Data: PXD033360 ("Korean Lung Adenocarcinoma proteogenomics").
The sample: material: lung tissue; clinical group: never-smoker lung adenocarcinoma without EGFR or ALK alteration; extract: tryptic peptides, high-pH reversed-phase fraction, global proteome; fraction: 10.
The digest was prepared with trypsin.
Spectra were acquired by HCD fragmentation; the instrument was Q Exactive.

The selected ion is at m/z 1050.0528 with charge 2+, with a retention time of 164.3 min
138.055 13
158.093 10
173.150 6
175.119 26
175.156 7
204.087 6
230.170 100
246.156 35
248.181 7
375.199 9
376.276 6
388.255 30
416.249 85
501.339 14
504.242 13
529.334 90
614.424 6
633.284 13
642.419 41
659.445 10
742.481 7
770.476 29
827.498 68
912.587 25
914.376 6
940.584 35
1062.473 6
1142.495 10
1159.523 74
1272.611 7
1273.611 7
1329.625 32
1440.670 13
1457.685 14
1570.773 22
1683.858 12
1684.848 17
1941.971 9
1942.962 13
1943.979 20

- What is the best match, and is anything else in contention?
  [TMT6plex]-WLLQGIPAGTAEEEEAR (99%)

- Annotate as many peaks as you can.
  158.09  y(1)-NH3
175.12  y(1)
230.17  intact tag
246.16  y(2)
375.20  y(3)
388.26  a(1)
416.25  b(1)
501.34  a(2)
504.24  y(4)
529.33  b(2)
614.42  a(3)
633.28  y(5)
642.42  b(3)
742.48  a(4)
770.48  b(4)
827.50  b(5)
912.59  a(6)
940.58  b(6)
1062.47  y(10)
1142.50  y(11)-NH3
1159.52  y(11)
1272.61  y(12)
1273.61  y(12) M+1
1329.63  y(13)
1440.67  y(14)-NH3
1457.69  y(14)
1570.77  y(15)
1683.86  y(16)
1684.85  y(16) M+1

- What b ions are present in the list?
  b1, b2, b3, b4, b5 and b6.

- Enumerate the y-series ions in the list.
  y1, y2, y3, y4, y5, y10, y11, y12, y13, y14, y15 and y16.

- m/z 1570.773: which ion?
  m/z: 1570.773 | Ion: y(15) | Description: the last 15 residues (LQGIPAGTAEEEEAR), charge 1+

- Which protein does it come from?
  PALM2-AKAP2 fusion protein (PALM2AKAP2, Q9Y2D5), residues 50 to 66.